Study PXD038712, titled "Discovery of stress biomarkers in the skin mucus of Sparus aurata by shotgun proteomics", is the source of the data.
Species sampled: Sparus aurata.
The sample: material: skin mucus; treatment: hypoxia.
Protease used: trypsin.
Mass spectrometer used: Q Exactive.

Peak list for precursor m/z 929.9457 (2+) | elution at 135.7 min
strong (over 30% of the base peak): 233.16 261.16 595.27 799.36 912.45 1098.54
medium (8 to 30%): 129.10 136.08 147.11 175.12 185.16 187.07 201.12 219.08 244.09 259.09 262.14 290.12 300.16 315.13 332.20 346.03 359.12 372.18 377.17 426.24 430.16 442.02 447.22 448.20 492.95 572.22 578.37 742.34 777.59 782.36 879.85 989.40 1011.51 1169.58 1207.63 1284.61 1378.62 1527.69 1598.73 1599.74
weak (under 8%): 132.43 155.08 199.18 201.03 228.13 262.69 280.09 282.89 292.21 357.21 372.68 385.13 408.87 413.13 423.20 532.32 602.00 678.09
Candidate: FIADQDASVIGFFADDK
Assignment confidence: very high, 99%
PTMs: none | Chemical formula: C85H123N19O28 | Theoretical neutral mass: 1857.8785 Da | Protein match: Protein disulfide-isomerase (PDIA3, A0A671XUZ4) | Taxon: Sparus aurata | Observed mass: 1857.877 Da
Fragment assignments:
147.11: y1
262.14: y2
377.17: y3
448.20: y4
595.27: y5
742.34: y6
799.36: y7
912.45: y8
1011.51: y9
1098.54: y10
1169.58: y11
1284.61: y12
1527.69: y14
1598.73: y15
261.16: b2
332.20: b3
447.22: b4
129.10: y1-H2O
233.16: a2
187.07: internal AD
244.09: internal DQ
300.16: internal IAD
315.13: internal ADQ
357.21: internal SVIG
359.12: internal DQD
423.20: internal GFFA
430.16: internal ADQD
1599.74: y15 iso1